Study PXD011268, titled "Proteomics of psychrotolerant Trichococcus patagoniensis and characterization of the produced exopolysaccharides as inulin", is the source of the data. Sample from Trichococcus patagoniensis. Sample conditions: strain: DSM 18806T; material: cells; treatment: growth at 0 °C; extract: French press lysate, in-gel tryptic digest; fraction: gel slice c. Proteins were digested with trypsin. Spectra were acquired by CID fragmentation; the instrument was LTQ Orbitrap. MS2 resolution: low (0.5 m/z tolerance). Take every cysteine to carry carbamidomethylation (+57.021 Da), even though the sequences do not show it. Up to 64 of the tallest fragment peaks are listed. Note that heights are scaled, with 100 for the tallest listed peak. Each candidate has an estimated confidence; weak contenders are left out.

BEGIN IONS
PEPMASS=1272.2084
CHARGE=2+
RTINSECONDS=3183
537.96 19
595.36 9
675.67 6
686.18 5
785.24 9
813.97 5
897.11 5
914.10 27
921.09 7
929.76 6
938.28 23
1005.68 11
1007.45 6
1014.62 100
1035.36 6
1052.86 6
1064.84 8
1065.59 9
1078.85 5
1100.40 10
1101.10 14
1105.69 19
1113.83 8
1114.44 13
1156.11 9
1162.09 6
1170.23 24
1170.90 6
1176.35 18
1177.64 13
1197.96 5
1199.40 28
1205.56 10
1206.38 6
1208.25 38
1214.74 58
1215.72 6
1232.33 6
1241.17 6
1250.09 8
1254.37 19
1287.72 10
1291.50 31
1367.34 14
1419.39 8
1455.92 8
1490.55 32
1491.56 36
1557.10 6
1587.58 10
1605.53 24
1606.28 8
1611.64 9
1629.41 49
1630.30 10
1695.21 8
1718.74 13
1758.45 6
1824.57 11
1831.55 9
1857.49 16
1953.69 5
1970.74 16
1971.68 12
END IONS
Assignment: DVEATPVLLDAKDFDEVLKQLGK [0.90]
Formula: C114H187N27O38
Mass error: +19.3 ppm
Neutral mass: 2542.402 Da
Fragment ions: 686.18 y6, 785.24 y7, 897.11 y8-NH3, 914.10 y8, 938.28 b9, 1014.62 y18++, 1035.36 b10-H2O, 1064.84 y19++, 1100.40 y20++, 1113.83 b20++, 1156.11 y21-H2O++, 1170.23 b21++, 1176.35 y10, 1205.56 y22-H2O++, 1214.74 y22++, 1291.50 y11, 1367.34 b13, 1419.39 y12, 1490.55 y13, 1491.56 y13 isotope, 1587.58 y14-H2O, 1605.53 y14, 1611.64 b15-H2O, 1629.41 b15, 1630.30 b15 isotope, 1718.74 y15, 1758.45 b16, 1831.55 y16, 1857.49 b17, 1953.69 b18-NH3, 1970.74 b18, 1971.68 b18 isotope